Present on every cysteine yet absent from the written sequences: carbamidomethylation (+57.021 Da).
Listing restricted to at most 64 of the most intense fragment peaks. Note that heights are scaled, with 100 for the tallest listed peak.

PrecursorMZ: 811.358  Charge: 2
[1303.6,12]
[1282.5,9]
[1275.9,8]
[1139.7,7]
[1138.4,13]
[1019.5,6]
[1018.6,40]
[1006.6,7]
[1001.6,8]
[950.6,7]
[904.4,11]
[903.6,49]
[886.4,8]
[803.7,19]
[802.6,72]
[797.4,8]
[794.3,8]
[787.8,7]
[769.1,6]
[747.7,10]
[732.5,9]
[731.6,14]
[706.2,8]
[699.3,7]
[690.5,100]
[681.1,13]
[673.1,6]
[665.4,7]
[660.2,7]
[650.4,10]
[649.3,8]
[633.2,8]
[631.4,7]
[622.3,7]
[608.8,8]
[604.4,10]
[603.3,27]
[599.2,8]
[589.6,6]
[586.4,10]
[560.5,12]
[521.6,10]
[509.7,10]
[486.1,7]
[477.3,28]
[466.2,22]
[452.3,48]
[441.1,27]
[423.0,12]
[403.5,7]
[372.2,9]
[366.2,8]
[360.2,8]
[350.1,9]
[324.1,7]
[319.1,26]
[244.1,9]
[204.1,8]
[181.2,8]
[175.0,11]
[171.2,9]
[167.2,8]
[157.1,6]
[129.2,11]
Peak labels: y12++ at 690.5, precursor-H2O++ at 802.6, y8+ at 903.6, y8++ at 452.3, y9+ at 1018.6, b4+ at 441.1, y5+ at 603.3, y3+ at 319.1, y4+ at 466.2, y6+ at 731.6, b10-H2O+ at 1138.4, b11+ at 1303.6, y1+ at 175.0, b5-H2O+ or y5-NH3+ at 586.4, y9++ at 509.7, y11+ at 1282.5, y6+ 13C at 732.5, y2-H2O+ at 244.1, y8-NH3+ at 886.4, y1-H2O+ at 157.1
Interpretation: [Gln->pyro-Glu]-QMPTYDGDKHFGSR, very high
Modified residues: cyclisation to pyroglutamate on the N-terminus
Calculated mass: 1620.6991 Da
Explained intensity: 57%
Cleavages seen: 10 of 13
Order not fixed by the main ion series: Q1-M2, G7-D8, G12-S13

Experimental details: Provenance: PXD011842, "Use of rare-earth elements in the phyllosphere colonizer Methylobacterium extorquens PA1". The sample analysed here came from Methylorubrum extorquens PA1. Sample details: strain: PA1; material: bacterial cells; setting: in planta (Arabidopsis thaliana phyllosphere). Peptides were produced with trypsin as the protease. The fragmentation method was HCD, and the measurements were made on Orbitrap Fusion. Fragment m/z values are accurate only to about 0.5.